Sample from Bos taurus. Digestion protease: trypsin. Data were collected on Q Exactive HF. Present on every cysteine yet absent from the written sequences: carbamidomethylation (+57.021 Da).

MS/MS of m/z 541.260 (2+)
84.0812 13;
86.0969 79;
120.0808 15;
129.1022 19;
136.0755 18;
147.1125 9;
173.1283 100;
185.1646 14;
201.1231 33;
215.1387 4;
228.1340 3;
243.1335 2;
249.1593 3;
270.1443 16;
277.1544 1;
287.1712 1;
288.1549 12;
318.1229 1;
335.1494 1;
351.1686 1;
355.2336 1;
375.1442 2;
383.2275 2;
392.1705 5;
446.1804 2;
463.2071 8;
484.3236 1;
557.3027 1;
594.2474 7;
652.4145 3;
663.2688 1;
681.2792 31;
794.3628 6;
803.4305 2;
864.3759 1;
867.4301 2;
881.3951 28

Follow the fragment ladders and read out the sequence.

In neutral form, the 2+ precursor at m/z 541.260 has a mass of 1080.505 Da.

The y series goes from the C-terminus, and its starting value is water plus a proton (19.018):
y2 335.1494: +316.1316 = a gap consistent with C(+57.02) + R
y3 392.1705: +57.0211 = G
y4 463.2071: +71.0366 = A
y5 594.2474: +131.0403 = M
y6 681.2792: +87.0318 = S
y7 794.3628: +113.0836 = L/I
y8 881.3951: +87.0323 = S
Last y -> MH+ (whole peptide): 200.12 = a gap consistent with L/I + S, or T + V

For the b series, read from the N-terminus and start from a proton (1.007):
b2 201.1231: +200.1158 = a gap consistent with L/I + S, or T + V
b3 288.1549: +87.0318 = S

Reading, N- to C-terminus: [200.1158 Da]SLSMAG[316.1316 Da] (unresolved stretches are given as masses). Mass does not tell L from I, so L stands for either.

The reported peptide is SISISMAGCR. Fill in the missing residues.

SI weighs 200.116, for the gap of 200.1158.
C[+57.0215]R weighs 316.132, for the gap of 316.1316.
Calculated mass 1080.506 Da; observed 1080.505 Da.

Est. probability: 99%
Peak annotations:
86.0969 imm. L/I
173.1283 a2
201.1231 b2
270.1443 b3-H2O
288.1549 b3
318.1229 y2-NH3
335.1494 y2
375.1442 y3-NH3
383.2275 b4-H2O
392.1705 y3
446.1804 y4-NH3
463.2071 y4
594.2474 y5
663.2688 y6-H2O
681.2792 y6
794.3628 y7
864.3759 y8-NH3
881.3951 y8